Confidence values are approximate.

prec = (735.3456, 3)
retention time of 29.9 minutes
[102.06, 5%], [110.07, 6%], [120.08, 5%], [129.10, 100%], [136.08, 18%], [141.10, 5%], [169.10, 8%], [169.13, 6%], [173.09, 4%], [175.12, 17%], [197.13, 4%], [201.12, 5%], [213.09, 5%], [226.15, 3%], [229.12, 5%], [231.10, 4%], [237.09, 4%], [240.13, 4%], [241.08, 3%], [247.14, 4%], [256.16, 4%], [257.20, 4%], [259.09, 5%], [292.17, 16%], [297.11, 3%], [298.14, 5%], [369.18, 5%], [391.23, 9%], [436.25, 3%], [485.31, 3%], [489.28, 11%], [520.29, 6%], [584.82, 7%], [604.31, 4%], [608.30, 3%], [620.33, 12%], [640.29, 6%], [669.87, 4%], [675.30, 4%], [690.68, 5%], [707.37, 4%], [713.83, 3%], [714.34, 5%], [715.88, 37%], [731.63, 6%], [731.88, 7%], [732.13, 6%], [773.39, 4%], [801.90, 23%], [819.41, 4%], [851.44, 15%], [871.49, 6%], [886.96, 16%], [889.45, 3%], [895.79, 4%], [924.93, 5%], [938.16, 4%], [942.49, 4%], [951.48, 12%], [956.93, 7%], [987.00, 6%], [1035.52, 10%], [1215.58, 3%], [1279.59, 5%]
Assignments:
  102.06 E immonium
  110.07 H immonium
  120.08 F immonium
  136.08 Y immonium
  173.09 y2-CH4SO
  237.09 y2
  292.17 b2
  391.23 b3
  640.29 y11^2
  713.83 y12^2
  801.90 b13^2
  924.93 y16-CH4SO^2
  956.93 y16^2
  1279.59 y11
Ranked matches: {"YKVEEEFPDLSKHNNHM(ox)A": "90%"}
Modified residues: oxidation on M17
Chemical formula: C96H142N26O32S
Precursor mass error: +6.6 ppm
Share of listed intensity explained: 22%
Bond coverage: 6 of 17
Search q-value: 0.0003
Neutral mass: 2203.015 Da

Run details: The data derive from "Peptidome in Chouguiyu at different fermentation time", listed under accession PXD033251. Material from Siniperca chuatsi was analysed. Conditions of this sample: material: fermented fish (Chouguiyu); treatment: spontaneous fermentation; time: 8 days fermentation; extract: peptide extract (0.01 M HCl, ethanol deproteinised). Measurement was carried out with no protease digestion. Acquisition: HCD on Q Exactive HF.